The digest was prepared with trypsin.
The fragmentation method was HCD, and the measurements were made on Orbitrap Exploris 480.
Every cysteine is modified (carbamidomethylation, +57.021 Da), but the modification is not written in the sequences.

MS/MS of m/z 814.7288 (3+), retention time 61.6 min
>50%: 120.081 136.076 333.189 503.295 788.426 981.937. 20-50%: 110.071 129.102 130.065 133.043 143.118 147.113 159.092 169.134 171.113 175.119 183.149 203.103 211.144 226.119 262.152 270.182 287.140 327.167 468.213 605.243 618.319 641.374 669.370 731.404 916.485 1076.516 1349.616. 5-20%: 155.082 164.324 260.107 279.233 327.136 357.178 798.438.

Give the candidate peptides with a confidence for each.
- GLVPLPGSNEESWCQGLDGLASR: 99%

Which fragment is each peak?
immonium C(cam) = 133.043, a2 = 143.118, int. PG = 155.082, immonium W = 159.092, b2 = 171.113, y1 = 175.119, int. PL-CO = 183.149, int. PL = 211.144, y2 = 262.152, b3 = 270.182, y3 = 333.189, int. DGLA = 357.178, y5 = 503.295, y6 = 618.319, y7 = 731.404, y8 = 788.426, y9 = 916.485, y18^2 = 981.937, y10 = 1076.516, y12 = 1349.616